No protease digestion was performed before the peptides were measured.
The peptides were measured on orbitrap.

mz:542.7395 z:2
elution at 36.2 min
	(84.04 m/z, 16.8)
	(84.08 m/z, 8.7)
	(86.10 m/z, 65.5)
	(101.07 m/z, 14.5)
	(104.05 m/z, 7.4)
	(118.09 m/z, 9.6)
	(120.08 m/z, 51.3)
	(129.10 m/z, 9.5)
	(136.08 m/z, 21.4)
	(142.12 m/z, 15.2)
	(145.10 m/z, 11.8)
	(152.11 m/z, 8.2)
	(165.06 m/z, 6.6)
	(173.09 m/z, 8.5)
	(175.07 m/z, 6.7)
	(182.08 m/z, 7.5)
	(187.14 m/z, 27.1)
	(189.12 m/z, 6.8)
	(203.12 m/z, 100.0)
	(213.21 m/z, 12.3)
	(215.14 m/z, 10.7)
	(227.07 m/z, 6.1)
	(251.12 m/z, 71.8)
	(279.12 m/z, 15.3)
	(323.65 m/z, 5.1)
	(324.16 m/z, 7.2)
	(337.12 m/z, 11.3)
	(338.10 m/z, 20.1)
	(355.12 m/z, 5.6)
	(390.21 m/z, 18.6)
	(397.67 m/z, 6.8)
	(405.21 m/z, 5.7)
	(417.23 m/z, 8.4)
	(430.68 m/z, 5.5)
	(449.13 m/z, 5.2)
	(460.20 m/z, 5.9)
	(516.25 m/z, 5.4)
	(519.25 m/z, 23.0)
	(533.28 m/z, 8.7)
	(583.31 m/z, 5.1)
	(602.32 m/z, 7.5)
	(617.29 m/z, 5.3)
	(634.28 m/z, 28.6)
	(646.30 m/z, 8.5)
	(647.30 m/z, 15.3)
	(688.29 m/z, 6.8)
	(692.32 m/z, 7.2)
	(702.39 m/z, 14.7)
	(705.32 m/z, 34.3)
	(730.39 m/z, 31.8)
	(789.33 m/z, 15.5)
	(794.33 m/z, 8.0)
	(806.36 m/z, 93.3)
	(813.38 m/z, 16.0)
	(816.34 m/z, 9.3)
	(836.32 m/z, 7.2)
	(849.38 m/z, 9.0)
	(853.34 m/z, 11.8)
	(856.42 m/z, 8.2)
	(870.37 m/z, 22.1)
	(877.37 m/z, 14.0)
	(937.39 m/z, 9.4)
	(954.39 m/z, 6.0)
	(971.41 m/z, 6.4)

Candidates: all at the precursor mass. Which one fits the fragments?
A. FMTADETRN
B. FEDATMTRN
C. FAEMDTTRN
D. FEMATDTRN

Chosen: A (FMTADETRN).

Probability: 99%
Ion assignments:
* 806.36 = y7
* 251.12 = a2
* 120.08 = immonium F
* 705.32 = y6
* 634.28 = y5
* 519.25 = y4
* 390.21 = y3
* 84.04 = immonium E-H2O
* 789.33 = y7-NH3
* 279.12 = b2
* 104.05 = immonium M
* 688.29 = y6-NH3
* 460.20 = y8-H2O 2+